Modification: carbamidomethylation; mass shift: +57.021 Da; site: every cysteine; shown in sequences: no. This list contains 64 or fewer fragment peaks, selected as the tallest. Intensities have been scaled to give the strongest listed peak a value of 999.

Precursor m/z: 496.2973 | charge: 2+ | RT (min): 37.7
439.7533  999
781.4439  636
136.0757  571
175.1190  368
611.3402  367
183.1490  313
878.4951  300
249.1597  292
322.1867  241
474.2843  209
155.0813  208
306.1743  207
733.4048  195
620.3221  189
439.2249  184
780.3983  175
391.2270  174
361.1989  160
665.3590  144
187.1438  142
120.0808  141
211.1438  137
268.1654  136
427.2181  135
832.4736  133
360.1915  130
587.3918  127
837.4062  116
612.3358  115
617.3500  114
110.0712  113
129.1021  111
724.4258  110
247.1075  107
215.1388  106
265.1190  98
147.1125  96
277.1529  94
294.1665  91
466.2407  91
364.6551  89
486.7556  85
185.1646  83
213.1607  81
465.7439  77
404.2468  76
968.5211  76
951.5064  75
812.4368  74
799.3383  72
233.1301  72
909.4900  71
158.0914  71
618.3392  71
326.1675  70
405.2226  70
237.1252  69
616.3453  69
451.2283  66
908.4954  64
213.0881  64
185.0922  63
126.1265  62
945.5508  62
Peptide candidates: {"LPGLHIWR": 0.99}
Modifications: none
Explained intensity: 45%
Bond coverage: 7 of 7
Protein match: Macrophage-capping protein (CAPG, Q865V6)
Protein's organism: Bos taurus
Order not shown by the fragments: none
Annotated peaks: 439.7533 is y7²⁺ | 781.4439 is y6 | 175.1190 is y1 | 611.3402 is y4 | 183.1490 is a2 | 878.4951 is y7 | 474.2843 is y3 | 155.0813 is internal PG | 306.1743 is y4²⁺ | 391.2270 is y6²⁺ | 361.1989 is y2 | 211.1438 is b2 | 268.1654 is b3 | 110.0712 is imm. H | 724.4258 is y5 | 158.0914 is y1-NH3 | 405.2226 is internal PGLH

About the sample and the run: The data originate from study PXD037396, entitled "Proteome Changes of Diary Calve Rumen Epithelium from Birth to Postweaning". The sample material stems from Bos taurus. Sample details: strain: Holstein; material: rumen epithelium. The proteins had been digested by trypsin. Instrument and fragmentation method: Q Exactive HF, HCD.